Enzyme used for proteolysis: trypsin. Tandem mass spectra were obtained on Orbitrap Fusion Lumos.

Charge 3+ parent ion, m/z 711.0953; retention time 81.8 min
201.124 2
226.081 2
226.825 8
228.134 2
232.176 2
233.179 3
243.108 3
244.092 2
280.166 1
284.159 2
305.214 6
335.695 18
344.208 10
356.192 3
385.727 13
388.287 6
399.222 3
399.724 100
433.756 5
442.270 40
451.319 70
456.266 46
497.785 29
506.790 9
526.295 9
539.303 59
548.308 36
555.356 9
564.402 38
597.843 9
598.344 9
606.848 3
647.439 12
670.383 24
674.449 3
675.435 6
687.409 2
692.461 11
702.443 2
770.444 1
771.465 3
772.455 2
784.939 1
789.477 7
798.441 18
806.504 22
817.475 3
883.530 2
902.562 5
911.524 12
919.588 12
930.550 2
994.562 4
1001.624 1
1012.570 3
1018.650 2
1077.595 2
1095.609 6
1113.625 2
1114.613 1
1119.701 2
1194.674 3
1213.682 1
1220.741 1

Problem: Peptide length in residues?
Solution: The peptide has 13 residues.

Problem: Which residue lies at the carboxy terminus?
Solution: Lysine, symbol K.

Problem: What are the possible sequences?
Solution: (+304.21)-HIDQITTVLNQLK(+304.21)
How sure: 0.99

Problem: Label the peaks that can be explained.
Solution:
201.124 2 int(TV)
226.081 2 unassigned
226.825 8 unassigned
228.134 2 int(LN)
232.176 2 unassigned
233.179 3 unassigned
243.108 3 int(NQ)
244.092 2 int(DQ)
280.166 1 unassigned
284.159 2 unassigned
305.214 6 tag ion
335.695 18 b(3)^2
344.208 10 unassigned
356.192 3 int(LNQ)
385.727 13 unassigned
388.287 6 unassigned
399.222 3 unassigned
399.724 100 b(4)^2
433.756 5 unassigned
442.270 40 b(1)
451.319 70 y(1)
456.266 46 b(5)^2
497.785 29 b(6)-18^2
506.790 9 b(6)^2
526.295 9 unassigned
539.303 59 unassigned
548.308 36 b(7)-18^2
555.356 9 b(2)
564.402 38 y(2)
597.843 9 b(8)-18^2
598.344 9 b(8)-18^2 M+1
606.848 3 b(8)^2
647.439 12 unassigned
670.383 24 b(3)
674.449 3 y(3)-18
675.435 6 y(3)-17
687.409 2 unassigned
692.461 11 y(3)
702.443 2 unassigned
770.444 1 a(4)
771.465 3 unassigned
772.455 2 unassigned
784.939 1 unassigned
789.477 7 y(4)-17
798.441 18 b(4)
806.504 22 y(4)
817.475 3 unassigned
883.530 2 a(5)
902.562 5 y(5)-17
911.524 12 b(5)
919.588 12 y(5)
930.550 2 unassigned
994.562 4 b(6)-18
1001.624 1 y(6)-17
1012.570 3 b(6)
1018.650 2 y(6)
1077.595 2 unassigned
1095.609 6 b(7)-18
1113.625 2 b(7)
1114.613 1 unassigned
1119.701 2 y(7)
1194.674 3 b(8)-18
1213.682 1 unassigned
1220.741 1 y(8)

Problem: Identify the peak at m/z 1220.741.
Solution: The identity of the m/z 1220.741 peak is y(8): the last 8 residues (TTVLNQLK), charge 1+.